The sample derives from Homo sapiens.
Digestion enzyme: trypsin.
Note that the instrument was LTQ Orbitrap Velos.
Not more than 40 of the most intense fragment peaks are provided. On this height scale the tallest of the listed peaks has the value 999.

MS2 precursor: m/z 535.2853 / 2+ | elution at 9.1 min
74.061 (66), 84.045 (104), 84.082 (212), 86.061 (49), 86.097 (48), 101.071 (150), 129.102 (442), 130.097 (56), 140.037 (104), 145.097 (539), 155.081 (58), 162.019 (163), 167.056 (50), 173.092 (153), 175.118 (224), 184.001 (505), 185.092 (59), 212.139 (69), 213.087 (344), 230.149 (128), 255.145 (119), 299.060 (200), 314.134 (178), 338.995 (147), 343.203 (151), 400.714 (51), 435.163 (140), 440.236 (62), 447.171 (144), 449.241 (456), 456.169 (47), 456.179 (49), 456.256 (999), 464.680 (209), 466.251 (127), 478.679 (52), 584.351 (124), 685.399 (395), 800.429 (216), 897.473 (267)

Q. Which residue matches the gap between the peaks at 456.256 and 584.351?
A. They sit 128.095 apart, and that matches lysine (K) (residue mass 128.095).

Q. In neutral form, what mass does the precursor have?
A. Computed: 1068.556 Da. Method: (m/z − 1.00728) × 2.

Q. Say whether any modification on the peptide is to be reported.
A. No, nothing to report.

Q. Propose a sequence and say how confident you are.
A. TAPDTKPSPR
How sure: 0.99
Other possibilities: n/a

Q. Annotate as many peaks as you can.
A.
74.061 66 a1
84.045 104 n/a
84.082 212 K-NH3 immonium
86.061 49 n/a
86.097 48 n/a
101.071 150 n/a
129.102 442 n/a
130.097 56 n/a
140.037 104 n/a
145.097 539 a2
155.081 58 b2-H2O
162.019 163 n/a
167.056 50 n/a
173.092 153 b2
175.118 224 y1
184.001 505 n/a
185.092 59 internal-PS
212.139 69 internal-TK-H2O
213.087 344 internal-PD
230.149 128 internal-TK
255.145 119 y2-NH3
299.060 200 n/a
314.134 178 internal-PDT
338.995 147 n/a
343.203 151 y6++
400.714 51 y7++
435.163 140 n/a
440.236 62 y8-H2O++
447.171 144 n/a
449.241 456 y8++
456.169 47 n/a
456.179 49 n/a
456.256 999 y4
464.680 209 n/a
466.251 127 n/a
478.679 52 n/a
584.351 124 y5
685.399 395 y6
800.429 216 y7
897.473 267 y8

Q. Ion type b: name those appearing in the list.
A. b2.

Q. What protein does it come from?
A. Tenascin-X (TNXB, P22105), residues 3348 to 3357.